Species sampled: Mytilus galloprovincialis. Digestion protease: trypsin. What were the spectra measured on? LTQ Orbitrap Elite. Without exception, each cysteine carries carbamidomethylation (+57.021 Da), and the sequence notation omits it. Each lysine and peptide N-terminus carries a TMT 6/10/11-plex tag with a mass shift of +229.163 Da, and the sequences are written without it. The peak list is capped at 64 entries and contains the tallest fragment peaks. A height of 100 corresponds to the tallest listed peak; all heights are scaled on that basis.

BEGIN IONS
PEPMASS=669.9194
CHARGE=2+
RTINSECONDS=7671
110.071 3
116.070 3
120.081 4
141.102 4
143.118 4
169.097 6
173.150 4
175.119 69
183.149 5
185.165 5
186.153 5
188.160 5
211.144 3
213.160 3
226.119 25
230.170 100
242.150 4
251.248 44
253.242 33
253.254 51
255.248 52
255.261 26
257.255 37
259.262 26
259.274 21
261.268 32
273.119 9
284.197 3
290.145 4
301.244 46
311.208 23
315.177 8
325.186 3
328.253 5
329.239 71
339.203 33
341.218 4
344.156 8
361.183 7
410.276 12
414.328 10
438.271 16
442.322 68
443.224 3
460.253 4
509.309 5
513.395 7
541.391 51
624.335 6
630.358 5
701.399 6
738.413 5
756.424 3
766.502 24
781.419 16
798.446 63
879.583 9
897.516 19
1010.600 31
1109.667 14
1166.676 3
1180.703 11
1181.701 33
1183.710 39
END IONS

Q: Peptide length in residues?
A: Its length is 11 residues.

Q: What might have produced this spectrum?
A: VLVPAGLVADR (very high)

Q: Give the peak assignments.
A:
  175.119 y1
  290.145 y2
  361.183 y3
  460.253 y4
  630.358 y6
  701.399 y7
  798.446 y8
  897.516 y9
  1010.600 y10
  329.239 b1
  442.322 b2
  541.391 b3
  766.502 b6
  879.583 b7
  273.119 y2-NH3
  344.156 y3-NH3
  443.224 y4-NH3
  781.419 y8-NH3
  301.244 a1
  414.328 a2
  513.395 a3
  141.102 internal PA-CO
  169.097 internal PA
  185.165 internal LV-CO
  213.160 internal LV
  226.119 internal PAG
  242.150 internal AGL
  284.197 internal LVA
  325.186 internal VPAG
  339.203 internal PAGL
  341.218 internal AGLV
  438.271 internal PAGLV
  509.309 internal PAGLVA
  230.170 cleaved tag